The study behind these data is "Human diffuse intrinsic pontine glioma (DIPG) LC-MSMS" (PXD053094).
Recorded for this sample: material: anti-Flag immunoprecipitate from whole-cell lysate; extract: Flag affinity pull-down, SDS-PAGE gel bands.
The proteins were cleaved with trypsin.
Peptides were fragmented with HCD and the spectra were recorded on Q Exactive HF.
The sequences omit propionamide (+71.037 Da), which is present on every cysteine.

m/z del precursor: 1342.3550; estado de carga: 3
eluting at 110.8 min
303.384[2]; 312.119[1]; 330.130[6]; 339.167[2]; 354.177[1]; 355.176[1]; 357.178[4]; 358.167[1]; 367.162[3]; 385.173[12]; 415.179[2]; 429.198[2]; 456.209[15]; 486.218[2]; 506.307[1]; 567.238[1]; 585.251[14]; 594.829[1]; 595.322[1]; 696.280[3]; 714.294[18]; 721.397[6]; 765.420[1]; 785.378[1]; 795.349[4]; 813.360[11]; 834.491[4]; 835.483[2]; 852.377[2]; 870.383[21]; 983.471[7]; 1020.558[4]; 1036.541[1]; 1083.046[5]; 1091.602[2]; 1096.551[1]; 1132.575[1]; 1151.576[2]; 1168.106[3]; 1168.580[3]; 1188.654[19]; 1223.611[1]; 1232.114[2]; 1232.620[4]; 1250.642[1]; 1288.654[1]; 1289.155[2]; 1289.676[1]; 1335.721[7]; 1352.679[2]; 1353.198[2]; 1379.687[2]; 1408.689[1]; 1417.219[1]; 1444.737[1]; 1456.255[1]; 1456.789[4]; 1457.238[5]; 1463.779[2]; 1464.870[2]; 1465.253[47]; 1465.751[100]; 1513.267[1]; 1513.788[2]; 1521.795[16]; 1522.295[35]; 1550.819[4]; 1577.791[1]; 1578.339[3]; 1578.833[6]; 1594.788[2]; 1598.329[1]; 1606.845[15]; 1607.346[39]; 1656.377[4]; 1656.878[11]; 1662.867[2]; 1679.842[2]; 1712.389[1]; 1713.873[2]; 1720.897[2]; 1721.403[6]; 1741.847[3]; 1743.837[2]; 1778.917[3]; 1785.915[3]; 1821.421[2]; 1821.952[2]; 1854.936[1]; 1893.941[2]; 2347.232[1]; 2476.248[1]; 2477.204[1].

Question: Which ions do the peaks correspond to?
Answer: int. AEE-H2O = 312.119, int. AEE = 330.130, int. PQQ = 354.177, int. PAW = 355.176, a4 = 357.178, b4-H2O = 367.162, b4 = 385.173, int. EEVG = 415.179, int. VAEE = 429.198, b5 = 456.209, y4 = 506.307, b6-H2O = 567.238, b6 = 585.251, y10++ = 594.829, int. PQQIQ = 595.322, b7-H2O = 696.280, b7 = 714.294, y6 = 721.397, b8-H2O = 795.349, b8 = 813.360, y7 = 834.491, b9-H2O = 852.377, b9 = 870.383, b10 = 983.471, y8 = 1020.558, y18++ = 1083.046, y9 = 1091.602, b11 = 1096.551, y19++ = 1132.575, y20++ = 1168.106, y10 = 1188.654, y21-NH3++ = 1223.611, y21++ = 1232.114, y21++ isotope = 1232.620, y22++ = 1288.654, y22++ isotope = 1289.155, y11 = 1335.721, y23++ = 1352.679, y25-H2O++ = 1456.255, y12 = 1463.779, y25++ = 1465.253, y25++ isotope = 1465.751, y26-NH3++ = 1513.267, y26++ = 1521.795, y26++ isotope = 1522.295, y13 = 1550.819, y27++ = 1578.339, y27++ isotope = 1578.833, y28-NH3++ = 1598.329, y28++ = 1606.845, y28++ isotope = 1607.346, y29++ = 1656.377, y29++ isotope = 1656.878, y14 = 1679.842, y30-NH3++ = 1712.389, y30++ = 1720.897, y30++ isotope = 1721.403, y15 = 1778.917, y16 = 1893.941

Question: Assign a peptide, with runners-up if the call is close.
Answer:
1. [Gln->pyro-Glu]-QSSVAEEVGLLPQQIQAVRDDVESQFPAWISQFLAR, 99%